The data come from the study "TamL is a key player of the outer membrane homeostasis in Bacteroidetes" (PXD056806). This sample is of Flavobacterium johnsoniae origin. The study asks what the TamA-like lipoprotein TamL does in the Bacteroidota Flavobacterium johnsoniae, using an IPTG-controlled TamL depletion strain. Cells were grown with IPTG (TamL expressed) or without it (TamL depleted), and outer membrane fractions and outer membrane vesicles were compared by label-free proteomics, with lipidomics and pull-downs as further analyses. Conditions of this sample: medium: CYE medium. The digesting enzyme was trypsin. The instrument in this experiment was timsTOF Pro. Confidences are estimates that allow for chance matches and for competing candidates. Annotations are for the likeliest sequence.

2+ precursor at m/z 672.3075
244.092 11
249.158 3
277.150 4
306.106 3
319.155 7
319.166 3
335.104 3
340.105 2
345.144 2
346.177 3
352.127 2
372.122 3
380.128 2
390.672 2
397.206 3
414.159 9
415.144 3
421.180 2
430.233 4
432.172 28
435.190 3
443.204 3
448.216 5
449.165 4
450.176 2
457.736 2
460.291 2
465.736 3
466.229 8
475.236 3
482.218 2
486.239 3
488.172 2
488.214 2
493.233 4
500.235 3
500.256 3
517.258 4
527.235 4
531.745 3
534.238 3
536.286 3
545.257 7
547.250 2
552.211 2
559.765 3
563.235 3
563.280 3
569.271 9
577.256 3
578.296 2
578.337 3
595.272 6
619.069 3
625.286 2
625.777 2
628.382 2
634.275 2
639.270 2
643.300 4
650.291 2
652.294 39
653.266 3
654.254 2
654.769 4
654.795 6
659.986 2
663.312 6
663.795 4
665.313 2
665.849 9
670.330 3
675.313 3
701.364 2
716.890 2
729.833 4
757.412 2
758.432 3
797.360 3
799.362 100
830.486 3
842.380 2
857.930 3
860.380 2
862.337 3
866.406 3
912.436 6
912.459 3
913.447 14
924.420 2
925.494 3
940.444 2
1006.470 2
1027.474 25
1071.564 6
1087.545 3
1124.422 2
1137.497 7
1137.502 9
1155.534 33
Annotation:
mz,ion
244.092,int(QD)
345.144,int(TQD)
414.159,b4-H2O
415.144,b4-NH3
432.172,b4
448.216,y4-H2O
449.165,int(GEFD)
466.229,y4
545.257,b5
577.256,y5-H2O
595.272,y5
652.294,y6
663.795,precursor-NH3++
799.362,y7
860.380,b8-H2O
1027.474,y9
1155.534,y10
Top candidate: STQDIFGEFDGK (0.99)
PTMs: none
Explained intensity: 51%
Cleavages seen: 7 of 11
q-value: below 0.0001
Precursor neutral mass: 1342.600 Da
Order not fixed by the main ion series: S1-T2, F9-K12